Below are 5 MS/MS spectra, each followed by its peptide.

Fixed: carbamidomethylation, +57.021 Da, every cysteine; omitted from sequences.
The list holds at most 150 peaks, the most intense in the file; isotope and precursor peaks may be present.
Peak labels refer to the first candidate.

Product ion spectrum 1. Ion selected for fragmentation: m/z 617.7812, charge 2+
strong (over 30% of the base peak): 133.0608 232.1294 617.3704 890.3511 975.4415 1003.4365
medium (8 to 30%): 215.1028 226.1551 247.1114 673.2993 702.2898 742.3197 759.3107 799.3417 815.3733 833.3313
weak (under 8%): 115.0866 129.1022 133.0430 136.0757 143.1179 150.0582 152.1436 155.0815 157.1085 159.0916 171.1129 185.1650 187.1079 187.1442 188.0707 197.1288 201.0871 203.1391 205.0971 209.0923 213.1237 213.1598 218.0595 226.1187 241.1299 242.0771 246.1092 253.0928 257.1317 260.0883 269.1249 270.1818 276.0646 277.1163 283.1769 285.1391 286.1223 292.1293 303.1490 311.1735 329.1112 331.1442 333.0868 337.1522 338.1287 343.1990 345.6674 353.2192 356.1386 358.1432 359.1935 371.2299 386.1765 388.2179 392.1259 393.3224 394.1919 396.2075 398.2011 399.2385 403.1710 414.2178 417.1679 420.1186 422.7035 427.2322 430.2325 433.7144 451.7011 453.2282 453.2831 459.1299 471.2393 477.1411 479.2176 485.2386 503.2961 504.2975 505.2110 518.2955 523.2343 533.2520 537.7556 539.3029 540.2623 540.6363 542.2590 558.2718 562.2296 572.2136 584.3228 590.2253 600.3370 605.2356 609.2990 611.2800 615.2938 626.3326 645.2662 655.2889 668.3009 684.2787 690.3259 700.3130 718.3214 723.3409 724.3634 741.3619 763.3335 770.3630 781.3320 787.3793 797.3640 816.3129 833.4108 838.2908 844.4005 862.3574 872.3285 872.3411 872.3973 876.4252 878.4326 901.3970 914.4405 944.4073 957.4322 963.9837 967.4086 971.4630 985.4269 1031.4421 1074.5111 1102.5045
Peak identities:
133.0608 y1
232.1294 y2
286.1223 b3
414.2178 b4
471.2393 b5
558.2718 b6
673.2993 b7
337.1522 b7(2+)
833.3313 b8
417.1679 b8(2+)
890.3511 b9
1003.4365 b10
1102.5045 b11
215.1028 y2-NH3
396.2075 b4-H2O
453.2282 b5-H2O
540.2623 b6-H2O
655.2889 b7-H2O
872.3411 b9-H2O
985.4269 b10-H2O
862.3574 a9
975.4415 a10
1074.5111 a11
143.1179 GI-CO internal
155.0815 GP internal
171.1129 GI internal
185.1650 IV-CO internal
213.1598 IV internal
218.0595 CG internal
226.1551 PK internal
242.0771 GSD-H2O internal
260.0883 GSD internal
270.1818 GIV internal
276.0646 DC internal
283.1769 GPK internal
331.1442 CGI internal
333.0868 DCG internal
420.1186 GSDC internal
485.2386 PKGSD internal
645.2662 PKGSDC internal
133.0430 imm(C(cam))
Sequences that fit: {"MGPKGSDCGIVN": "99%"}

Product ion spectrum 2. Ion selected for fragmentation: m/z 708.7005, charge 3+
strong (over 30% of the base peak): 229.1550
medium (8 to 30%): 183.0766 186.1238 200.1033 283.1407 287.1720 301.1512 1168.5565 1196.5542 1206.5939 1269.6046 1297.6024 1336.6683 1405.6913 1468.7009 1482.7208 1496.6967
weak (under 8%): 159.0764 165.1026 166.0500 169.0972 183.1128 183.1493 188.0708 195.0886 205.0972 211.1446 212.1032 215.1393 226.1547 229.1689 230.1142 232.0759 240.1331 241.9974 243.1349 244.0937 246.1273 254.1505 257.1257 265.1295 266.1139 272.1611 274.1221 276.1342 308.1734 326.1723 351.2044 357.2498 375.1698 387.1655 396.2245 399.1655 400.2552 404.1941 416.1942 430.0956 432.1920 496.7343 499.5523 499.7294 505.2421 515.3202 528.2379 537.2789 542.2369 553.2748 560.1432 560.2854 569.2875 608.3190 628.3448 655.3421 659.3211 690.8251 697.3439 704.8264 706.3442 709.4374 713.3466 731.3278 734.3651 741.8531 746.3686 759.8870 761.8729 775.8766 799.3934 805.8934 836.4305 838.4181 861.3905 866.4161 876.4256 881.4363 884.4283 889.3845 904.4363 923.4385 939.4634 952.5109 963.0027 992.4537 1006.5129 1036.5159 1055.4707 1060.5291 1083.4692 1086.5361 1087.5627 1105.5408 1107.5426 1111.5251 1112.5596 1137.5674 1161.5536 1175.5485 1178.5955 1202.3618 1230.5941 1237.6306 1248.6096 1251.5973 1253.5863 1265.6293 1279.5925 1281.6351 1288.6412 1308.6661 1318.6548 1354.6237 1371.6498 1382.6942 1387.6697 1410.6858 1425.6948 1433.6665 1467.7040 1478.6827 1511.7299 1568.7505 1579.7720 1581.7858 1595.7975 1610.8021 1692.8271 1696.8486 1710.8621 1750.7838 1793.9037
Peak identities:
229.1550 y2
357.2498 y3
515.3202 y5
1710.8621 y16
963.0027 y18(2+)
200.1033 b2
301.1512 b3
608.3190 b6
836.4305 b8
1178.5955 b11
1265.6293 b12
1336.6683 b13
1496.6967 b14
884.4283 b17(2+)
211.1446 y2-H2O
183.0766 b2-NH3
283.1407 b3-H2O
396.2245 b4-H2O
1248.6096 b12-NH3
1318.6548 b13-H2O
1478.6827 b14-H2O
1692.8271 b16-H2O
939.4634 b18-H2O(2+)
1237.6306 a12
1308.6661 a13
1468.7009 a14
159.0764 AS internal
186.1238 GK internal
195.0886 GH internal
212.1032 QT-H2O internal
215.1393 TI internal
226.1547 KP internal
230.1142 QT internal
232.0759 AC internal
246.1273 CI-CO internal
254.1505 TIG-H2O internal
272.1611 TIG internal
274.1221 CI internal
287.1720 TGK internal
308.1734 IGH internal
375.1698 CIT internal
387.1655 DRD internal
400.2552 ITGK internal
432.1920 SACI internal
Sequences that fit: {"AQTIGHLDRDASACITGKPI": "99%"}

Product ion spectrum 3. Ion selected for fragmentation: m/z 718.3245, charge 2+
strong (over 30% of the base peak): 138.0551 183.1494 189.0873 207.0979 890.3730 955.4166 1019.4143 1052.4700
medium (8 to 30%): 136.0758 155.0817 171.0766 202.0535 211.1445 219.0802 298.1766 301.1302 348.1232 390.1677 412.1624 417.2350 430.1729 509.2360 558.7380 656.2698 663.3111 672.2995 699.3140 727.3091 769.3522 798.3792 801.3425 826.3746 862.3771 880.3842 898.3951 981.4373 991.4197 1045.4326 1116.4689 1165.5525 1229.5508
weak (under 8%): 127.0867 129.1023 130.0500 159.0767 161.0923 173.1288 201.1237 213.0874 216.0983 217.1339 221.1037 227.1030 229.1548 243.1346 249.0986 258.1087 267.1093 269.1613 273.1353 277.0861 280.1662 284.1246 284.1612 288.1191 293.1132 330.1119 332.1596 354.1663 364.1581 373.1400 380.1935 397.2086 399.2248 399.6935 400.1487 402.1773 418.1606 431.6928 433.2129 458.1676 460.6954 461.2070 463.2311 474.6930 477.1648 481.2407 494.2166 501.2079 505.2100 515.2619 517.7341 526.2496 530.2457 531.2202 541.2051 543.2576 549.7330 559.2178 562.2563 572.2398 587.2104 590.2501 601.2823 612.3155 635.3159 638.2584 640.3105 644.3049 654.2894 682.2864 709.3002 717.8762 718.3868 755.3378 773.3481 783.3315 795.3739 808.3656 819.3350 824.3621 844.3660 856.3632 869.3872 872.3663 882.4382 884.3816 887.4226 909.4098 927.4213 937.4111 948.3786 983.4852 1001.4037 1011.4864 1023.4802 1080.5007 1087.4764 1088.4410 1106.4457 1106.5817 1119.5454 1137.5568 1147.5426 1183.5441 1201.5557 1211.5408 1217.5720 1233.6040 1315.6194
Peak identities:
207.0979 y2
417.2350 y4
1217.5720 y10
219.0802 b2
348.1232 b3
461.2070 b4
590.2501 b5
727.3091 b6
364.1581 b6(2+)
890.3730 b7
1019.4143 b8
1116.4689 b9
558.7380 b9(2+)
1229.5508 b10
189.0873 y2-H2O
399.2248 y4-H2O
155.0817 b2-CH4SO
284.1246 b3-CH4SO
330.1119 b3-H2O
397.2086 b4-CH4SO
526.2496 b5-CH4SO
572.2398 b5-H2O
663.3111 b6-CH4SO
709.3002 b6-H2O
826.3746 b7-CH4SO
872.3663 b7-H2O
955.4166 b8-CH4SO
1001.4037 b8-H2O
501.2079 b8-H2O(2+)
1052.4700 b9-CH4SO
549.7330 b9-H2O(2+)
1165.5525 b10-CH4SO
1211.5408 b10-H2O
433.2129 a4
562.2563 a5
699.3140 a6
862.3771 a7
991.4197 a8
1201.5557 a10
280.1662 PIS-H2O internal
298.1766 PIS internal
380.1935 LEH internal
390.1677 M[Oxidation]EL internal
412.1624 EHY-H2O internal
430.1729 EHY internal
509.2360 ELEH internal
543.2576 LEHY internal
559.2178 EHYE internal
136.0758 imm(Y)
Sequences that fit: {"AM[Oxidation]ELEHYEPIST": "99%"}

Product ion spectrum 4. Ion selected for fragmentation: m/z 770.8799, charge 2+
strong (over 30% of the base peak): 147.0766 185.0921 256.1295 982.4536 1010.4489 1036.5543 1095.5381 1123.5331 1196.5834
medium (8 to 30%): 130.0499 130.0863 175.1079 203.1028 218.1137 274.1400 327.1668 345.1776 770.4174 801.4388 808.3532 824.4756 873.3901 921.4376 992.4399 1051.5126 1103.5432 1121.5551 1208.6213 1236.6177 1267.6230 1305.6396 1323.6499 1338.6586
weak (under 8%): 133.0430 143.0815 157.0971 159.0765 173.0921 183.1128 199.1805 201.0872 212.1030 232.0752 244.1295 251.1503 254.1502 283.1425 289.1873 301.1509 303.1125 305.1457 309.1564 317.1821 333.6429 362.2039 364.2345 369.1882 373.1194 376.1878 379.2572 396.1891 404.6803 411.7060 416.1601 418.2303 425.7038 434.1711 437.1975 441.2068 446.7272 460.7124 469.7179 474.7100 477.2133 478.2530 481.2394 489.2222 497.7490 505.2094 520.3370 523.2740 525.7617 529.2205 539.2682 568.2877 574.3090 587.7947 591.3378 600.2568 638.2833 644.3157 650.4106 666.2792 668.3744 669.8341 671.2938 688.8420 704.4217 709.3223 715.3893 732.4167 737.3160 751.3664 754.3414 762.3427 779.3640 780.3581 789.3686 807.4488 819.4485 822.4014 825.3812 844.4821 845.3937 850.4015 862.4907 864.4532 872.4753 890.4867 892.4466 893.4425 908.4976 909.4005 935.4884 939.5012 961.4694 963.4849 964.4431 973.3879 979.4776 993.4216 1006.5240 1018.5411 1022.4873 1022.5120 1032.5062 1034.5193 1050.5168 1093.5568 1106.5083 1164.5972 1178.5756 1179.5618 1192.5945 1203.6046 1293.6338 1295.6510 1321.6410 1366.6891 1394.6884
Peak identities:
147.0766 y1
218.1137 y2
305.1457 y3
418.2303 y4
668.3744 y6
824.4756 y7
939.5012 y8
1036.5543 y9
1196.5834 y10
1267.6230 y11
1338.6586 y12
669.8341 y12(2+)
203.1028 b2
274.1400 b3
345.1776 b4
505.2094 b5
873.3901 b8
437.1975 b8(2+)
1010.4489 b9
1123.5331 b10
1236.6177 b11
1323.6499 b12
1394.6884 b13
130.0499 y1-NH3
201.0872 y2-NH3
807.4488 y7-NH3
1018.5411 y9-H2O
1178.5756 y10-H2O
1179.5618 y10-NH3
1321.6410 y12-NH3
185.0921 b2-H2O
256.1295 b3-H2O
327.1668 b4-H2O
992.4399 b9-H2O
993.4216 b9-NH3
1106.5083 b10-NH3
1305.6396 b12-H2O
688.8420 b13-H2O(2+)
175.1079 a2
317.1821 a4
477.2133 a5
845.3937 a8
982.4536 a9
1095.5381 a10
1208.6213 a11
1295.6510 a12
1366.6891 a13
143.0815 AA internal
159.0765 SA internal
173.0921 TA internal
232.0752 AC internal
244.1295 TAA internal
251.1503 HL internal
303.1125 AAC internal
364.2345 HLI internal
369.1882 PDR internal
373.1194 CPD internal
520.3370 RHLI internal
529.2205 CPDR internal
732.4167 PDRHLI internal
133.0430 imm(C(cam))
Sequences that fit: {"TTAACPDRHLISAQ": "99%"}

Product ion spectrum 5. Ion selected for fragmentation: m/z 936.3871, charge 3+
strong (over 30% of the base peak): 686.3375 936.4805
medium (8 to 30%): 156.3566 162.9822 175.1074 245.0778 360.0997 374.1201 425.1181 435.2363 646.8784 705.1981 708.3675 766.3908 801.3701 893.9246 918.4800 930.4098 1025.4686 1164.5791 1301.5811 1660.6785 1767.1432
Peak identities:
435.2363 y3
686.3375 y5
801.3701 y6
930.4098 y7
1301.5811 y10
1660.6785 y13
175.1074 a2
245.0778 DE internal
374.1201 DEE internal
Sequences that fit: {"TTDEEDGEIGVDDEEEIEDHNPRY isolated at M+1": "90%"}

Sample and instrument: The sample comes from Caenorhabditis elegans. Proteins were proteolysed with chymotrypsin.